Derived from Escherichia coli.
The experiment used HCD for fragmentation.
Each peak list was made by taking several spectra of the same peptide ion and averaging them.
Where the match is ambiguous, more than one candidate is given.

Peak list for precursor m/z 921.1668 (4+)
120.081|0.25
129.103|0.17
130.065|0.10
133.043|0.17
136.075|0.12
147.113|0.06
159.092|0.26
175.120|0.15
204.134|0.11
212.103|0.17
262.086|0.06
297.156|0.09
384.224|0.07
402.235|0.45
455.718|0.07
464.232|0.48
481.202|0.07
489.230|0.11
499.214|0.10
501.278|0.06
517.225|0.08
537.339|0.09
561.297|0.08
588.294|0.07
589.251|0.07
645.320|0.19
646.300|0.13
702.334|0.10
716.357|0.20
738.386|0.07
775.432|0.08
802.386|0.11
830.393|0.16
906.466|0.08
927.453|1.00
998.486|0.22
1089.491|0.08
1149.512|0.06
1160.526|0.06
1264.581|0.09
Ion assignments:
y1	147.11
y2	204.13
y4	402.24
y6	588.29
y7	645.32
y8	716.36
y9	830.39
y10	927.45
y10++	464.23
y11	998.49
b6	517.23
y1-H2O	129.10
y4-H2O	384.22
y10-NH3++	455.72
b6-H2O	499.21
a6	489.23
internal PN	212.10
imm F	120.08
imm C(cam)	133.04
imm Y	136.08
imm W	159.09
Candidates, best first:
1. SSEGGVFNN[+0.9840]AAQVWNHTFYWNC[+57.0215]LAPNAGGEPTGK: very low
2. SSEGGVFNNAAQVWNHTFYWN[+0.9840]C[+57.0215]LAPNAGGEPTGK: very low
3. SSEGGVFNNAAQVWN[+0.9840]HTFYWNC[+57.0215]LAPNAGGEPTGK: very low
4. SSEGGVFN[+0.9840]NAAQVWNHTFYWNC[+57.0215]LAPNAGGEPTGK: very low
Protein: Superoxide dismutase [Fe] (sodB, P0AGD3); Position in protein: 59-92; Protein's organism: Escherichia coli